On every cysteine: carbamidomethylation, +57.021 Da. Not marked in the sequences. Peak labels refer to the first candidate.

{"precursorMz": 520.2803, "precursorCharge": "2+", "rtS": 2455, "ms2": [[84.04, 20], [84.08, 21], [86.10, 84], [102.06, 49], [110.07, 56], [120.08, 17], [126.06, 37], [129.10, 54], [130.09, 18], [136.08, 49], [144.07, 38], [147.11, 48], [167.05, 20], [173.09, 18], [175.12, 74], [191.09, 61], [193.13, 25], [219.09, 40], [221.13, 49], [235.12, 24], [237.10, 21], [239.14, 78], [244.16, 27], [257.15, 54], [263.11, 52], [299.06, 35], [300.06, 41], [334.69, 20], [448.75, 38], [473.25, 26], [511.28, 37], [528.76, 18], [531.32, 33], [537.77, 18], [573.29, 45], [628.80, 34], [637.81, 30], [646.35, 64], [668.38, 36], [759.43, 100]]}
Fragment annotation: 175.12 = y1; 646.35 = y5; 759.43 = y6; 448.75 = y7²⁺; 144.07 = b1; 263.11 = b2-H2O; 511.28 = parent-H2O²⁺; 84.04 = immonium E-H2O; 86.10 = immonium L/I; 102.06 = immonium E; 110.07 = immonium H
Shortlist:
- (ac)-THLTELQR: probable
PTMs: acetylation on the N-terminus; Elemental formula: C44H74N14O15; Calculated mass: 1038.5458 Da; Precursor error: +0.2 ppm; Explained intensity: 38%; From protein: 2-oxoglutarate dehydrogenase complex component E1 (Ogdh, Q60597); Location: 1001-1008; Observed mass: 1038.546 Da; Residues whose order the peaks leave open: T4-Q7

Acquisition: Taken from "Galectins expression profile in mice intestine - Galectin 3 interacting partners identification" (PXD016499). Sample species: Mus musculus. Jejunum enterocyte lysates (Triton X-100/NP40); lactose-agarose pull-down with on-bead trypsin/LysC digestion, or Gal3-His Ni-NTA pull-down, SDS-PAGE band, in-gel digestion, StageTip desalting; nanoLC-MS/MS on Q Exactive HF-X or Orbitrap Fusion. Sample conditions: strain: C57BL/6; material: jejunum enterocytes. Cleavage enzyme: trypsin. For these spectra the fragmentation method was HCD.